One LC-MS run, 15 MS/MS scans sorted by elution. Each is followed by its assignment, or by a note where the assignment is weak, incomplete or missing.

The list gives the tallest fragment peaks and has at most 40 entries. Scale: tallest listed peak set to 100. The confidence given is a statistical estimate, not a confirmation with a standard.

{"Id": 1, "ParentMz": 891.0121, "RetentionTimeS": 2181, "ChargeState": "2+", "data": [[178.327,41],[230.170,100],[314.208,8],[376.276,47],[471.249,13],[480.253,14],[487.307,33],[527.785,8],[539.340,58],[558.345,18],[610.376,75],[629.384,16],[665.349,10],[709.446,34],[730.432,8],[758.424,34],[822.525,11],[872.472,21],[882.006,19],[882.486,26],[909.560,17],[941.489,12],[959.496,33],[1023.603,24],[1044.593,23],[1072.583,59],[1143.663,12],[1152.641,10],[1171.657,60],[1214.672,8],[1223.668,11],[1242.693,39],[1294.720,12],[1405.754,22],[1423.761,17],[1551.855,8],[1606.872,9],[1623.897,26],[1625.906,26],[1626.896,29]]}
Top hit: K[TMT6plex]EAAENSLVAYK[TMT6plex], probability 0.85; or [TMT6plex]-KEAAENSLVAYK[TMT6plex], probability 0.15
Localization is not certain.
Fragment ions (top candidate): [(230.170, "intact tag"), (376.276, "y1"), (471.249, "b7-H2O 2+"), (480.253, "b7 2+"), (487.307, "b2"), (527.785, "b8-H2O 2+"), (539.340, "y2"), (558.345, "b3"), (610.376, "y3"), (629.384, "b4"), (709.446, "y4"), (730.432, "a5"), (758.424, "b5"), (822.525, "y5"), (872.472, "b6"), (882.006, "p-H2O 2+"), (909.560, "y6"), (941.489, "b7-H2O"), (959.496, "b7"), (1023.603, "y7"), (1044.593, "a8"), (1072.583, "b8"), (1143.663, "a9"), (1152.641, "y8"), (1171.657, "b9"), (1223.668, "y9"), (1242.693, "b10"), (1294.720, "y10"), (1405.754, "b11"), (1423.761, "y11")]

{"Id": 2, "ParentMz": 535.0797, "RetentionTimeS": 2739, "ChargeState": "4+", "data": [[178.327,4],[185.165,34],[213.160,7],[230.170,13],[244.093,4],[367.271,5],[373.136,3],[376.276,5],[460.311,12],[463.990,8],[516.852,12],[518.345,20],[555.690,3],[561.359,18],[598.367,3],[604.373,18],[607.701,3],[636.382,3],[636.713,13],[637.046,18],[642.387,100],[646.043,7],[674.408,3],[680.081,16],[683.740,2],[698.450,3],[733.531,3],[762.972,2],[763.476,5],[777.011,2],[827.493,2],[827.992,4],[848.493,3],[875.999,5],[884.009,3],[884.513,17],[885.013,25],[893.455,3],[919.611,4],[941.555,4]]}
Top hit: VINEEYK[TMT6plex]IWK[TMT6plex]K[TMT6plex], probability 0.99
Fragment ions: [(185.165, "a2"), (213.160, "b2"), (230.170, "intact tag"), (244.093, "int. NE"), (367.271, "y2 2+"), (373.136, "int. NEE"), (376.276, "y1"), (460.311, "y3 2+"), (463.990, "y5 3+"), (516.852, "y4 2+"), (518.345, "y6 3+"), (561.359, "y7 3+"), (604.373, "y8 3+"), (642.387, "y9 3+"), (680.081, "y10 3+"), (733.531, "y2"), (777.011, "y6 2+"), (919.611, "y3")]

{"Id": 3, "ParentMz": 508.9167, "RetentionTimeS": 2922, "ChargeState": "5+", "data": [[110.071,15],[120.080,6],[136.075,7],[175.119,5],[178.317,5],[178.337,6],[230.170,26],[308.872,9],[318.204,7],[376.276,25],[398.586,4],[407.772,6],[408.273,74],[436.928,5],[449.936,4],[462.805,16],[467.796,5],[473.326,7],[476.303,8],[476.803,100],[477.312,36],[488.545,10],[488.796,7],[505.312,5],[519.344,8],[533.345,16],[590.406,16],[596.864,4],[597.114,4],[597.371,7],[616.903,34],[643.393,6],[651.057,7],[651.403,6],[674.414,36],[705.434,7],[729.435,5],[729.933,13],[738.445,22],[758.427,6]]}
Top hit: [TMT6plex]-IK[TMT6plex]DHIQN[Deamidated]GK[TMT6plex]LDLTK[TMT6plex], probability 0.98
Fragment ions: [(110.071, "imm(H)"), (230.170, "intact tag"), (318.204, "b4 3+"), (376.276, "y1"), (398.586, "b6 3+"), (408.273, "b3 2+"), (436.928, "b7 3+"), (467.796, "b4-H2O 2+"), (476.803, "b4 2+"), (505.312, "p-H2O 5+"), (533.345, "b5 2+"), (590.406, "y3"), (597.371, "b6 2+"), (616.903, "y7 2+"), (643.393, "int. N[Deamidated]GK[TMT6plex]L"), (651.057, "b11 3+"), (674.414, "y8 2+"), (705.434, "y4"), (729.435, "y9-H2O 2+"), (729.933, "y9-NH3 2+"), (738.445, "y9 2+")]

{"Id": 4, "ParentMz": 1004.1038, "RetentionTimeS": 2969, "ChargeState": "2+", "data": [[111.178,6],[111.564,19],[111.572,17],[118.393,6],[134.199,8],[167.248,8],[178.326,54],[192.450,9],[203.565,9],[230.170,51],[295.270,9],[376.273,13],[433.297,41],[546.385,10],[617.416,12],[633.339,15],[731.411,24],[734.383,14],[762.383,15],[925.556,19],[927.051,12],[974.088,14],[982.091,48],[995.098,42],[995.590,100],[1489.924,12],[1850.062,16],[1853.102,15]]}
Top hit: FTLRDEGK[TMT6plex]TIAIGK[TMT6plex], probability 0.99
Fragment ions: [(230.170, "intact tag"), (376.273, "y1"), (433.297, "y2"), (546.385, "y3"), (617.416, "y4"), (633.339, "b5"), (731.411, "b11 2+"), (734.383, "a6"), (762.383, "b6"), (995.098, "p-H2O 2+"), (995.590, "p-NH3 2+"), (1489.924, "y10")]

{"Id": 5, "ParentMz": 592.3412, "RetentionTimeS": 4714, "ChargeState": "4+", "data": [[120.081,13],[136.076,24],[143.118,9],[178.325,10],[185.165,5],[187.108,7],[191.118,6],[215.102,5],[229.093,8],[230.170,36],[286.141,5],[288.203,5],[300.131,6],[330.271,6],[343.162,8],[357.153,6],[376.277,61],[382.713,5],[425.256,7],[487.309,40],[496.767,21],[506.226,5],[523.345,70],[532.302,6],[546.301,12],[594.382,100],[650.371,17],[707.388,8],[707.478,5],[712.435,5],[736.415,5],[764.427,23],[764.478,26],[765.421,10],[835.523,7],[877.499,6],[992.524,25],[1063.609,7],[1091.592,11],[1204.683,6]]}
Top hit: K[TMT6plex]EYGGLDVLVNNAGIAFK[TMT6plex], probability 0.98
Fragment ions: [(120.081, "imm(F)"), (136.076, "imm(Y)"), (187.108, "int. DV-CO"), (215.102, "int. DV"), (229.093, "int. NN"), (230.170, "intact tag"), (286.141, "int. GLD"), (300.131, "int. NNA"), (330.271, "a1"), (343.162, "int. GGLD"), (357.153, "int. NNAG"), (376.277, "y1"), (382.713, "b5 2+"), (487.309, "b2"), (496.767, "b7 2+"), (523.345, "y2"), (532.302, "y8 2+"), (546.301, "b8 2+"), (594.382, "y3"), (650.371, "b3"), (707.388, "b4"), (764.478, "y5"), (835.523, "y6"), (877.499, "b6"), (992.524, "b7"), (1063.609, "y8"), (1091.592, "b8"), (1204.683, "b9")]

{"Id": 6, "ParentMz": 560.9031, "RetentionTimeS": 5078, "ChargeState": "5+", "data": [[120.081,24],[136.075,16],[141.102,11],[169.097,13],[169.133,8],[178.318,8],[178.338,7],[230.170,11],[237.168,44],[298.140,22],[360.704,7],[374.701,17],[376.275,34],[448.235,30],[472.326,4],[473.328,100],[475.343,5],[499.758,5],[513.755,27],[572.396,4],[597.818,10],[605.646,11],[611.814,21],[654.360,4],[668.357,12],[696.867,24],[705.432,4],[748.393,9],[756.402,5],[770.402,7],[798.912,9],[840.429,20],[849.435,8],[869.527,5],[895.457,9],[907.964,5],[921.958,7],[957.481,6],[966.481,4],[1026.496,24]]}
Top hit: [TMT6plex]-LND[Dehydrated]GHFMPVLGFGTYAPAEVPK[TMT6plex], probability 0.85
Fragment ions: [(120.081, "imm(F)"), (136.075, "imm(Y)"), (141.102, "int. AP-CO"), (169.097, "int. AP"), (230.170, "intact tag"), (237.168, "y2 2+"), (298.140, "int. PAE"), (374.701, "b5 2+"), (376.275, "y1"), (448.235, "b6 2+"), (473.328, "y2"), (513.755, "b7 2+"), (572.396, "y3"), (611.814, "b9 2+"), (668.357, "b10 2+"), (696.867, "b11 2+"), (748.393, "b5"), (770.402, "b12 2+"), (798.912, "b13 2+"), (840.429, "b14-H2O 2+"), (849.435, "b14 2+"), (869.527, "y6"), (895.457, "b6"), (921.958, "b15-H2O 2+"), (957.481, "b16-H2O 2+"), (966.481, "b16 2+"), (1026.496, "b7")]

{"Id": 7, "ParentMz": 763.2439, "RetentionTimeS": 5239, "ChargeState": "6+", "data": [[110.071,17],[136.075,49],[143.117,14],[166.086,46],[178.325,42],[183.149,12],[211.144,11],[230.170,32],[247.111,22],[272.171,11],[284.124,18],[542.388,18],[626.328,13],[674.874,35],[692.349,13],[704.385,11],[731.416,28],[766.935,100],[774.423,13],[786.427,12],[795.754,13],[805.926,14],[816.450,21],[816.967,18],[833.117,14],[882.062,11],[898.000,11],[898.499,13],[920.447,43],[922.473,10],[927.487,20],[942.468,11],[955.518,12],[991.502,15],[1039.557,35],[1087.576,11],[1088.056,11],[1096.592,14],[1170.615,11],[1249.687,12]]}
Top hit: VM[Oxidation]IGENVDEK[TMT6plex]HLPTLDHPIIPADYVAIK[TMT6plex]APMFSWPR, probability 0.90
Fragment ions: [(110.071, "imm(H)"), (136.075, "imm(Y)"), (183.149, "int. LP-CO"), (211.144, "int. LP"), (230.170, "intact tag"), (247.111, "b2"), (272.171, "y2"), (284.124, "int. PAD"), (542.388, "int. AIK[TMT6plex]"), (674.874, "y9 2+"), (692.349, "y5"), (731.416, "y10 2+"), (766.935, "y11 2+"), (805.926, "b12 2+"), (833.117, "b20 3+"), (898.000, "y13 2+"), (898.499, "y13 2+ isotope"), (920.447, "y7"), (927.487, "b23 3+"), (955.518, "y14 2+"), (1039.557, "y16 2+")]

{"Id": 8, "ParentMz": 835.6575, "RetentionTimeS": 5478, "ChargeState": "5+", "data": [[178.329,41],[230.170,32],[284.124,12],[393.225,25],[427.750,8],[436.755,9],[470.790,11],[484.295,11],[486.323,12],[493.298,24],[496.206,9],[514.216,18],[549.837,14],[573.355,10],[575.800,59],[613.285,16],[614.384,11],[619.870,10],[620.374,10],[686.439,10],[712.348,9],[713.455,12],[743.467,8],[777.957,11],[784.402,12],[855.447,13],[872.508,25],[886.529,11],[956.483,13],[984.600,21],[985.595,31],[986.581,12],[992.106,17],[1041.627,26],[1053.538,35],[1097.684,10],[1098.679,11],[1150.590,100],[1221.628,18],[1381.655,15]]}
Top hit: K[TMT6plex]QSLGELIGTLNAAK[TMT6plex]VPADTEVVC[Carbamidomethyl]APPTAYIDFAR, probability 0.90; or [TMT6plex]-KQSLGELIGTLNAAK[TMT6plex]VPADTEVVC[Carbamidomethyl]APPTAYIDFAR, probability 0.05
Localization is not certain.
Fragment ions (top candidate): [(230.170, "intact tag"), (284.124, "int. PAD"), (393.225, "y3"), (427.750, "b6-H2O 2+"), (436.755, "b6 2+"), (484.295, "b7-H2O 2+"), (486.323, "b2"), (493.298, "b7 2+"), (514.216, "int. PADTE"), (549.837, "b8 2+"), (573.355, "b3"), (575.800, "y10 2+"), (613.285, "int. PADTEV"), (614.384, "int. NAAK[TMT6plex]"), (619.870, "b10-H2O 2+"), (620.374, "b10-H2O 2+ isotope"), (686.439, "b4"), (743.467, "b5"), (777.957, "b13 2+"), (784.402, "y6"), (872.508, "b6"), (956.483, "y8"), (985.595, "b7"), (992.106, "b15 2+"), (1041.627, "b16 2+"), (1053.538, "y9"), (1098.679, "b8"), (1150.590, "y10"), (1221.628, "y11"), (1381.655, "y12")]

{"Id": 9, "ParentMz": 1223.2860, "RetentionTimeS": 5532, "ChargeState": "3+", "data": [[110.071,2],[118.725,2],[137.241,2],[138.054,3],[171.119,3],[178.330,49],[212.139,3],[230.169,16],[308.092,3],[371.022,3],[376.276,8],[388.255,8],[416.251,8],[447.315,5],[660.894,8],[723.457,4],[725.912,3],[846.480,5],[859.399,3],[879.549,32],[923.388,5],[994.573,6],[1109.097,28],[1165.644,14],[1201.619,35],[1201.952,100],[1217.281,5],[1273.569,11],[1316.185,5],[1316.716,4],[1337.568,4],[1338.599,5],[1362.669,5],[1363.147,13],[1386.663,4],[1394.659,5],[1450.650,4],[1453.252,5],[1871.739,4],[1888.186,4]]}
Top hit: [TMT6plex]-WM[Oxidation]EAC[Carbamidomethyl]LGEDLPPTTELEEGLRN[Deamidated]GVYLAK[TMT6plex] with an M+1 precursor, probability 0.90
Fragment ions: [(230.169, "intact tag"), (376.276, "y1"), (388.255, "a1"), (416.251, "b1"), (447.315, "y2"), (660.894, "y10 2+"), (723.457, "y4"), (846.480, "y13 2+"), (859.399, "b5-CH4SO"), (879.549, "y6"), (923.388, "b5"), (994.573, "y7"), (1109.097, "y18 2+"), (1165.644, "y19 2+"), (1201.619, "p-CH4SO 3+"), (1201.952, "p-CH4SO 3+ isotope"), (1217.281, "p-NH3 3+"), (1273.569, "b9-CH4SO"), (1316.185, "y22 2+"), (1337.568, "b9"), (1386.663, "b10-CH4SO"), (1394.659, "b22 2+"), (1450.650, "b10")]

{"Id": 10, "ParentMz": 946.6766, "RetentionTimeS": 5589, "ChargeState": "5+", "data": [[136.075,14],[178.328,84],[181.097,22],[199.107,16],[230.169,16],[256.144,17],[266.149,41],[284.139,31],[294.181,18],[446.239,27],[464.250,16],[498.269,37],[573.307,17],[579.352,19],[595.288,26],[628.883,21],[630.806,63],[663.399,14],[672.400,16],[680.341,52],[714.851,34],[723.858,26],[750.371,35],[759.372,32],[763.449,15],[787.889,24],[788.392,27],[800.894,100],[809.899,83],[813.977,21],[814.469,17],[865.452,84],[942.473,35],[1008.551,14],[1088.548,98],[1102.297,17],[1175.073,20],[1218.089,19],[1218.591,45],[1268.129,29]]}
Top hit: [TMT6plex]-DLDFSTSHGAVSATPPAPTLVSGDPWYPWYNWK[TMT6plex]QPPER with an M+1 precursor, probability 0.90
Fragment ions: [(136.075, "imm(Y)"), (181.097, "int. TP-H2O"), (199.107, "int. TP"), (230.169, "intact tag"), (256.144, "int. PW-CO"), (266.149, "int. PPA"), (284.139, "int. PW"), (464.250, "int. PPAPT"), (498.269, "y4"), (573.307, "b3"), (579.352, "int. PAPTLV"), (595.288, "b9 2+"), (630.806, "b10 2+"), (672.400, "int. WK[TMT6plex]Q"), (680.341, "b11 2+"), (714.851, "b12-H2O 2+"), (723.858, "b12 2+"), (750.371, "b13-H2O 2+"), (759.372, "b13 2+"), (800.894, "b14-H2O 2+"), (809.899, "b14 2+"), (865.452, "y11 2+"), (942.473, "b17 2+"), (1088.548, "y14 2+"), (1218.089, "y17 2+"), (1218.591, "y17 2+ isotope"), (1268.129, "b24-H2O 2+")]

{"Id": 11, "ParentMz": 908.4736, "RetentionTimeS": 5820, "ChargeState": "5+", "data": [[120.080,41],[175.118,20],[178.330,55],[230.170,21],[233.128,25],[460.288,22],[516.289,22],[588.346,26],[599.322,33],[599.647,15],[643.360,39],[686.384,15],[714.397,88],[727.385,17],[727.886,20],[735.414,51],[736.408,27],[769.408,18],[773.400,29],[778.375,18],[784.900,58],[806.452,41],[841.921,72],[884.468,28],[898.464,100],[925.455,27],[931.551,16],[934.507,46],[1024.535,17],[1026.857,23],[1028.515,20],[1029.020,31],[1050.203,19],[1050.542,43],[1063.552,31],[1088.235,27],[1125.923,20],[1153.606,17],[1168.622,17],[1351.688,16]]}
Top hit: [TMT6plex]-AQAWC[Carbamidomethyl]YSK[TMT6plex]N[Deamidated]NIPYFETSAK[TMT6plex]EAINVEQAFQTIAR with an M+1 precursor, probability 0.85
Fragment ions: [(120.080, "imm(F)"), (175.118, "y1"), (230.170, "intact tag"), (460.288, "y4"), (588.346, "y5"), (686.384, "b4"), (727.385, "b8 2+"), (727.886, "b8 2+ isotope"), (735.414, "y6"), (784.900, "b9 2+"), (806.452, "y7"), (841.921, "b10 2+"), (898.464, "b11 2+"), (934.507, "y8"), (1028.515, "b13 2+"), (1029.020, "b13 2+ isotope"), (1050.203, "b21 3+"), (1050.542, "b21 3+ isotope"), (1063.552, "y9"), (1125.923, "b23 3+")]

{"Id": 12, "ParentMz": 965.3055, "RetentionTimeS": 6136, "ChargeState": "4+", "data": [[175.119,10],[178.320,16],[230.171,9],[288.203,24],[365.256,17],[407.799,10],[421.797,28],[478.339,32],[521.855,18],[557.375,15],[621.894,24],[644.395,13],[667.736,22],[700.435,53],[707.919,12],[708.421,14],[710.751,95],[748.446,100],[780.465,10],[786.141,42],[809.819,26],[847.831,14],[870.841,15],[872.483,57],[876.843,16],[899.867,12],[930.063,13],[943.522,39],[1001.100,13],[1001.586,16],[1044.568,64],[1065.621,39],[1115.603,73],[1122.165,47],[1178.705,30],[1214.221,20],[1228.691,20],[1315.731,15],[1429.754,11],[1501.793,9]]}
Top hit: [TMT6plex]-K[TMT6plex]AAIISAEGDSK[TMT6plex]AAELIANSLATAGDGLIELR with an M+2 precursor, probability 0.98
Fragment ions: [(175.119, "y1"), (230.171, "intact tag"), (288.203, "y2"), (365.256, "b3 2+"), (421.797, "b4 2+"), (478.339, "b5 2+"), (521.855, "b6 2+"), (557.375, "b7 2+"), (621.894, "b8 2+"), (667.736, "b14 3+"), (700.435, "y6"), (707.919, "b10 2+"), (708.421, "b10 2+ isotope"), (710.751, "b15 3+"), (748.446, "b16 3+"), (786.141, "b17 3+"), (809.819, "b18 3+"), (847.831, "b19 3+"), (872.483, "y8"), (876.843, "b20 3+"), (930.063, "b12 2+"), (943.522, "y9"), (1001.100, "b14 2+"), (1044.568, "y10"), (1065.621, "b15 2+"), (1115.603, "y11"), (1122.165, "b16 2+"), (1178.705, "b17 2+"), (1214.221, "b18 2+"), (1228.691, "y12"), (1315.731, "y13"), (1429.754, "y14")]

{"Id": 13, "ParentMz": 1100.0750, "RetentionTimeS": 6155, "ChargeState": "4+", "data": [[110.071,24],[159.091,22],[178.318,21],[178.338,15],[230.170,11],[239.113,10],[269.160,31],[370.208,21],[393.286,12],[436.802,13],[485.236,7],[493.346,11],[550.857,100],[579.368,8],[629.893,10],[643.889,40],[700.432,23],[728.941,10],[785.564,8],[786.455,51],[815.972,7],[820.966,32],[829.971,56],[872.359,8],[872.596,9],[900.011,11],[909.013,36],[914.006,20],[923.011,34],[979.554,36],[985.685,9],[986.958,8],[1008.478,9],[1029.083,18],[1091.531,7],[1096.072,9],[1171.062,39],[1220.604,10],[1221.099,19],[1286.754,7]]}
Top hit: [TMT6plex]-K[TMT6plex]VVSLN[Deamidated]GELGDSWIVPLDNLTK[TMT6plex]DDLDEEEDTHL, probability 0.99
Fragment ions: [(110.071, "imm(H)"), (159.091, "imm(W)"), (230.170, "intact tag"), (239.113, "int. TH"), (269.160, "y2"), (370.208, "y3"), (393.286, "b3 2+"), (436.802, "b4 2+"), (485.236, "y4"), (493.346, "b5 2+"), (550.857, "b6 2+"), (579.368, "b7 2+"), (643.889, "b8 2+"), (700.432, "b9 2+"), (728.941, "b10 2+"), (785.564, "b3"), (786.455, "b11 2+"), (820.966, "b12-H2O 2+"), (829.971, "b12 2+"), (872.359, "y7"), (872.596, "b4"), (914.006, "b13-H2O 2+"), (923.011, "b13 2+"), (979.554, "b14 2+"), (985.685, "b5"), (1008.478, "y15 2+"), (1029.083, "b15 2+"), (1171.062, "y18 2+"), (1220.604, "y19 2+"), (1221.099, "y19 2+ isotope")]

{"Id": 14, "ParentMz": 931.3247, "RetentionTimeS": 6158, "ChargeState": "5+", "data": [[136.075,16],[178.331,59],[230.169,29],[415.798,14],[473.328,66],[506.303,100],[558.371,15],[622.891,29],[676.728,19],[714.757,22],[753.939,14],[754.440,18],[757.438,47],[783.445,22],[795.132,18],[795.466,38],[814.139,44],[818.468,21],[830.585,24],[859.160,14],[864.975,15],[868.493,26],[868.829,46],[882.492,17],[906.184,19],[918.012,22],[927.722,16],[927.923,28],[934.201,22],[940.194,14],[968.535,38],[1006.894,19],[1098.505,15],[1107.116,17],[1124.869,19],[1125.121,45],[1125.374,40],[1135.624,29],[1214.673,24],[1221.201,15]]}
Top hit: [TMT6plex]-TAHK[TMT6plex]N[Deamidated]GSTLK[TMT6plex]ETAIELGYLTAEQFDEWVK[TMT6plex]PK[TMT6plex] with an M+1 precursor, probability 0.90
Fragment ions: [(136.075, "imm(Y)"), (230.169, "intact tag"), (415.798, "y3 2+"), (473.328, "y2"), (506.303, "b5 2+"), (558.371, "y5 2+"), (622.891, "y6 2+"), (676.728, "b13 3+"), (753.939, "y8 2+"), (754.440, "y8 2+ isotope"), (757.438, "b15 3+"), (795.132, "b16 3+"), (795.466, "b16 3+ isotope"), (814.139, "b17 3+"), (830.585, "y3"), (868.493, "b18 3+"), (868.829, "b18 3+ isotope"), (882.492, "y10 2+"), (906.184, "b19 3+"), (918.012, "y11 2+"), (927.722, "p-NH3 5+"), (927.923, "p-NH3 5+ isotope"), (968.535, "y12 2+")]

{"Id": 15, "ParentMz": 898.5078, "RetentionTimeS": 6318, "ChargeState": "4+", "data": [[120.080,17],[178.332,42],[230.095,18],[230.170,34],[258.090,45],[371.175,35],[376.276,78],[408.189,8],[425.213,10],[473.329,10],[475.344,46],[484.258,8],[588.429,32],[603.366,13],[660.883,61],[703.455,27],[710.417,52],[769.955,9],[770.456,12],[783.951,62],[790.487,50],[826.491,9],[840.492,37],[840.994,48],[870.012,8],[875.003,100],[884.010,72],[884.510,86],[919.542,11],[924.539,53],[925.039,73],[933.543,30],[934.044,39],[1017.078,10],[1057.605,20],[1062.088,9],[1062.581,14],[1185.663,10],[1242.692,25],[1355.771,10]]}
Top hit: [TMT6plex]-GLYGIK[TMT6plex]DDVFLSVPC[Carbamidomethyl]ILGQN[Ammonia-loss]GISDLVK[TMT6plex], probability 0.70
Fragment ions: [(120.080, "imm(F)"), (230.095, "int. PC[Carbamidomethyl]-CO"), (230.170, "intact tag"), (258.090, "int. PC[Carbamidomethyl]"), (371.175, "int. PC[Carbamidomethyl]I"), (376.276, "y1"), (475.344, "y2"), (484.258, "int. PC[Carbamidomethyl]IL"), (588.429, "y3"), (603.366, "b7 2+"), (660.883, "b8 2+"), (703.455, "y4"), (710.417, "b9 2+"), (783.951, "b10 2+"), (790.487, "y5"), (840.492, "b11 2+"), (840.994, "b11 2+ isotope"), (875.003, "b12-H2O 2+"), (884.010, "b12 2+"), (884.510, "b12 2+ isotope"), (924.539, "b13-H2O 2+"), (925.039, "b13-H2O 2+ isotope"), (933.543, "b13 2+"), (934.044, "b13 2+ isotope"), (1057.605, "y8"), (1062.088, "b15 2+"), (1062.581, "b15 2+ isotope"), (1185.663, "y9"), (1242.692, "y10"), (1355.771, "y11")]

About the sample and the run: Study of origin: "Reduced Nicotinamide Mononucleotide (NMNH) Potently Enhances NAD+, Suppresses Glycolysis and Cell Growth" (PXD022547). The sample was sourced from Homo sapiens. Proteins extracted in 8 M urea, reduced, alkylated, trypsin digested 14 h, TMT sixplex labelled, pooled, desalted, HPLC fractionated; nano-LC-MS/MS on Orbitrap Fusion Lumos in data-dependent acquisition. Experimental condition: material: cultured cells. The protein sample was treated with trypsin for digestion. Measured on Orbitrap Fusion Lumos (HCD).